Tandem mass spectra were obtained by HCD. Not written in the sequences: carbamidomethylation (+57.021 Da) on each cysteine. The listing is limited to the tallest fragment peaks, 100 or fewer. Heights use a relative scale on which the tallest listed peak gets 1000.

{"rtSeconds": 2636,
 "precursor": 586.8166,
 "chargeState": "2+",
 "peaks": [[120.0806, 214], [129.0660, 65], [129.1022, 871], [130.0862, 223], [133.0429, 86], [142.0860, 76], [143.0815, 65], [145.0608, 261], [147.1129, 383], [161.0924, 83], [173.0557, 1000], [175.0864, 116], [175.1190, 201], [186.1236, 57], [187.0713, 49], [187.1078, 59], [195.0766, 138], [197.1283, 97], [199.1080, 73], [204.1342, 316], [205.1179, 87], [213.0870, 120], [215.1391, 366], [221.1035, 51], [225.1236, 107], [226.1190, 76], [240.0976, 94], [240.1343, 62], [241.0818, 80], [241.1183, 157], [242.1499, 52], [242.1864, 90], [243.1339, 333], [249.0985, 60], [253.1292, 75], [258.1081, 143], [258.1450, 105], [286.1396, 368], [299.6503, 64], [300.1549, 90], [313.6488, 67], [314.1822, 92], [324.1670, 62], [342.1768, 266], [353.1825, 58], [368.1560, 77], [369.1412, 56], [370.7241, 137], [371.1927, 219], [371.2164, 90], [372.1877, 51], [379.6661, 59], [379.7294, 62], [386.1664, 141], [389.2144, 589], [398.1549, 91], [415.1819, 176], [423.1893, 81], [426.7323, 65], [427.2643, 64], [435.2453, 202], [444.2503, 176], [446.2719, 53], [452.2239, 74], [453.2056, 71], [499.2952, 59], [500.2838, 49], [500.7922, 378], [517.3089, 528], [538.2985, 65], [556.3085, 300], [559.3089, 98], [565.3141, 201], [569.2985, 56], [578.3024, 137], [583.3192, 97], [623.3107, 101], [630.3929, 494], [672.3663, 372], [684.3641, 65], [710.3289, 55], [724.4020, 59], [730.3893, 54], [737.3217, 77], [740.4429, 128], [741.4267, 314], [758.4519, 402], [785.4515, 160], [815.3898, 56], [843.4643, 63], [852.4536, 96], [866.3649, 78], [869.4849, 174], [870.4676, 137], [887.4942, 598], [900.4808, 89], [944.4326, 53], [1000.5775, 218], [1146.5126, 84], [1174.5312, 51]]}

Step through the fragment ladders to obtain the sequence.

The precursor is at m/z 586.8166, its charge is 2+, and its neutral mass is 1171.619 Da.

From the C-terminus, the y series, with water plus one proton (19.018) as its origin:
y1 147.1129: +128.0951 = K
y2 204.1342: +57.0213 = G
y4 389.2144: +185.0802 = a mass that would fit A + N, or G + Q
y5 517.3089: +128.0945 = K
y6 630.3929: +113.0840 = L/I
y7 758.4519: +128.0590 = Q
y8 887.4942: +129.0423 = E
y9 1000.5775: +113.0833 = L/I
How far from the last y ion to MH+? 172.05 = a mass that would fit D + G

b ladder (N-terminus first), start = proton (1.007):
b 173.0557: +172.0484 = a mass that would fit D + G
b 286.1396: +113.0839 = L/I
b 415.1819: +129.0423 = E

Putting the steps together: [172.0484]LEQLK[185.0802]GK. This is not a full sequence. I and L are not distinguished.

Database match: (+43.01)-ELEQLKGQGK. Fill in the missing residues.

172.0484: (+43.01)-E, 172.048 by calculation
185.0802: GQ, 185.080 by calculation
The whole peptide comes to 1171.620 Da, against 1171.619 measured.

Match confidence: 99%
Fragment assignments:
129.1022  y1-H2O
130.0862  y1-NH3
145.0608  a1
147.1129  y1
173.0557  b1
186.1236  y2-H2O
187.1078  y2-NH3
204.1342  y2
215.1391  internal LE-CO
225.1236  internal LE-H2O
240.0976  internal EQ-H2O
242.1499  internal QL
242.1864  internal LK
243.1339  internal LE
258.1081  internal EQ
258.1450  a2
286.1396  b2
314.1822  y3-H2O
353.1825  internal LEQ-H2O
371.1927  internal LEQ
371.2164  y7-NH3 2+
372.1877  y4-NH3
379.7294  y7 2+
389.2144  y4
415.1819  b3
427.2643  internal QLKG
435.2453  y8-H2O 2+
444.2503  y8 2+
500.2838  y5-NH3
500.7922  y9 2+
517.3089  y5
578.3024  precursor-NH3 2+
630.3929  y6
741.4267  y7-NH3
758.4519  y7
869.4849  y8-H2O
870.4676  y8-NH3
887.4942  y8
1000.5775  y9